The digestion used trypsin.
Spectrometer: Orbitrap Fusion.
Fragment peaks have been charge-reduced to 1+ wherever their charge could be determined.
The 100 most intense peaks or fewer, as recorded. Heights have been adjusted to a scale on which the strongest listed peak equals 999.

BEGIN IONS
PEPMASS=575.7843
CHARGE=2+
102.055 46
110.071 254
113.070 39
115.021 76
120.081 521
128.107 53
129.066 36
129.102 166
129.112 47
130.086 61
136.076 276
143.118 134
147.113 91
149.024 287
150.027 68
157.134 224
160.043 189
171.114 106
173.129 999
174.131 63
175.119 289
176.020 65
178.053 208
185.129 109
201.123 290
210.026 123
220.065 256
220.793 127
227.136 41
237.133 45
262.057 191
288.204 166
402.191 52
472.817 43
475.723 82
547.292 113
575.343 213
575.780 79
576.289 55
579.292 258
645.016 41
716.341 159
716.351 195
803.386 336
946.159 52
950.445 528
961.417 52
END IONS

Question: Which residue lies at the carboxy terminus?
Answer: Arginine [R].

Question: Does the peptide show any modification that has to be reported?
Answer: The answer is no.

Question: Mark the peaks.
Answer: imm E = 102.055, imm H = 110.071, imm F = 120.081, imm R = 129.112, a2+ = 173.129, a2+ iso1 = 174.131, y1+ = 175.119, b2+ = 201.123, y6++ = 402.191, y7++ = 475.723, y4+ = 579.292, y5+ = 716.351, y6+ = 803.386, y7+ = 950.445

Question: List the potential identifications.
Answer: SIFSHFQER
Reliability: 0.98